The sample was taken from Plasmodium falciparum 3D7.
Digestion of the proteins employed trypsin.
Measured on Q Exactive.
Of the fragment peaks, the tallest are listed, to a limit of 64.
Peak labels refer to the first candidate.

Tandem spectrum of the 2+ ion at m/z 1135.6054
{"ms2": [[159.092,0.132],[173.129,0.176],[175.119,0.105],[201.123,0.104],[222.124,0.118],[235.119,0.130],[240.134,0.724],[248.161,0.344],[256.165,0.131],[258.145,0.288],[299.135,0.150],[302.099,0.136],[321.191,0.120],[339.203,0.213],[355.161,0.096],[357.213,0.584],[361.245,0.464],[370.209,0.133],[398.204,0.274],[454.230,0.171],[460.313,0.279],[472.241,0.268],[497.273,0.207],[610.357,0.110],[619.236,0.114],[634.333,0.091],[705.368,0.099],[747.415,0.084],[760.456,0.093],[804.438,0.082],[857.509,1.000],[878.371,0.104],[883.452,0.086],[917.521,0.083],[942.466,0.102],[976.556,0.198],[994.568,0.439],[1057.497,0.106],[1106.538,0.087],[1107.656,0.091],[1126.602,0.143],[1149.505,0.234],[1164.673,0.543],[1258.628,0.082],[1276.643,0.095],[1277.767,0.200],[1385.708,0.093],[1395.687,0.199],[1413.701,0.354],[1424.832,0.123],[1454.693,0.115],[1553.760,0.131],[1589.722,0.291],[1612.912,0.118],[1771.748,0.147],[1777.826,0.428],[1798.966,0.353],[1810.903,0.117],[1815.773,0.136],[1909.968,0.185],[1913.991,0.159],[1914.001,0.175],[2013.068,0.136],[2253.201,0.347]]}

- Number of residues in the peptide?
  The peptide is 21 residues long.

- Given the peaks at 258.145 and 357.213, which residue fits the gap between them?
  The residue mass of valine (V) is 99.068, which matches the gap of 99.068.

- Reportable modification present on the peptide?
  Yes (deamidation on N4).

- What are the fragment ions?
  235.119 int. HP; 240.134 b2-H2O; 248.161 y2; 258.145 b2; 299.135 int. PSN; 302.099 int. N[+0.9840]GE; 339.203 b3-H2O; 357.213 b3; 361.245 y3; 398.204 int. PSNV; 454.230 b4-H2O; 460.313 y4; 472.241 b4; 497.273 int. PSNVV; 610.357 int. PSNVVL; 760.456 y7; 857.509 y8; 976.556 y9-H2O; 994.568 y9; 1106.538 b10; 1107.656 y10; 1126.602 parent-H2O++; 1164.673 y11; 1258.628 b12-H2O; 1276.643 b12; 1277.767 y12; 1385.708 a13; 1395.687 b13-H2O; 1413.701 b13; 1424.832 y13; 1612.912 y15; 1798.966 y17; 1810.903 b17; 1909.968 b18; 1914.001 y18; 2013.068 y19

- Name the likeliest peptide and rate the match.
  EKVN[+0.9840]GESTFIGIHPSNVVLTK (prob. 0.99)